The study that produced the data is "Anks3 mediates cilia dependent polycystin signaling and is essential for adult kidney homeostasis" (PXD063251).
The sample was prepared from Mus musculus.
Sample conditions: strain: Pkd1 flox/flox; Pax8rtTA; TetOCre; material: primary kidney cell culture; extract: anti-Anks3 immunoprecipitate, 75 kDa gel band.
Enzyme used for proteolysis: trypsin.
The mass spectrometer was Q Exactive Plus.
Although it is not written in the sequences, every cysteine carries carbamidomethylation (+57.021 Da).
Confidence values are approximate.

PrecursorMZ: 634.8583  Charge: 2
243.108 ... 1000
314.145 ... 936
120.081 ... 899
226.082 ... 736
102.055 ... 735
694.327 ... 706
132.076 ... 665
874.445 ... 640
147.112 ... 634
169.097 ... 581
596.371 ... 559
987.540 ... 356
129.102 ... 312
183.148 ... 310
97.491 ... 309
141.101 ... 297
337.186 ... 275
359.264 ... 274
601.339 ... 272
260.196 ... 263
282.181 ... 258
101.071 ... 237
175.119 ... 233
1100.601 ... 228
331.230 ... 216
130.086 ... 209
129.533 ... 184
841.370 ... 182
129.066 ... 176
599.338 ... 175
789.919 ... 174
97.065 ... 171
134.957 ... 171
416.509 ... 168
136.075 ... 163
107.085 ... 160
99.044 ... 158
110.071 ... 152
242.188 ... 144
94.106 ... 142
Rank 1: APLIEELGDALK
Est. probability: 0.99
Runners-up: none
Modifications: none
Chemical formula: C57H97N13O19
Theoretical neutral mass: 1267.7024 Da
Precursor mass error: -0.3 ppm
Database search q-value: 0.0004
Protein: Protein SHQ1 homolog (Shq1, Q7TMX5)
Residues: 528-539
Measured neutral mass: 1267.702 Da
Residues the ladder does not order: E5-D9
Peak labels:
- y(1), 147.112
- y(2), 260.196
- y(3), 331.230
- y(8), 874.445
- y(9), 987.540
- y(10), 1100.601
- y(11)++, 599.338
- b(2), 169.097
- b(3), 282.181
- y(1)-H2O, 129.102
- y(1)-NH3, 130.086
- y(2)-H2O, 242.188
- a(2), 141.101
- imm. E, 102.055